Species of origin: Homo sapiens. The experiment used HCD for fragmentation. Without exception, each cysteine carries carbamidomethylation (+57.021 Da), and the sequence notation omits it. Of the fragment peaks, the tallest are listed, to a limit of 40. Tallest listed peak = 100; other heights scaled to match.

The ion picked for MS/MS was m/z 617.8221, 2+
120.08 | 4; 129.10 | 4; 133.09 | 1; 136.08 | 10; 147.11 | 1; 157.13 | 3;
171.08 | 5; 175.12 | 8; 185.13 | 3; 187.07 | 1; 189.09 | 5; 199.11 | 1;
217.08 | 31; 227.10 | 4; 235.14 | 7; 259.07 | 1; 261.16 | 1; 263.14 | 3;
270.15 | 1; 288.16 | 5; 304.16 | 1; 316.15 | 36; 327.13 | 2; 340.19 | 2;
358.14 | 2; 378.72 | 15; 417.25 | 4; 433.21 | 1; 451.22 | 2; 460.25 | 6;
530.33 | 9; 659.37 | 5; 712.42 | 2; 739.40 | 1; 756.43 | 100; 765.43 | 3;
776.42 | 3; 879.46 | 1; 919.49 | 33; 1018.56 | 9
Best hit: TDVYPEIIER
Match probability: 99%
Modifications: none; Molecular formula: C55H87N13O19; Calculated mass: 1233.6241 Da; Error: +4.5 ppm; Intensity explained: 88%; Cleavages seen: 8 of 9; Neutral mass: 1233.630 Da; Order not shown by the fragments: T1-D2
Peak labels:
m/z 175.12: y1 +R
m/z 304.16: y2 +E
m/z 417.25: y3 +I
m/z 530.33: y4 +I
m/z 659.37: y5 +E
m/z 756.43: y6 +P
m/z 378.72: y6++
m/z 919.49: y7 +Y
m/z 460.25: y7++
m/z 1018.56: y8 +V
m/z 217.08: b2 +TD
m/z 316.15: b3 +V
m/z 739.40: y6-NH3
m/z 189.09: a2
m/z 288.16: a3
m/z 199.11: int PE-CO
m/z 227.10: int PE
m/z 235.14: int VY-CO
m/z 263.14: int VY
m/z 340.19: int PEI
m/z 136.08: immonium Y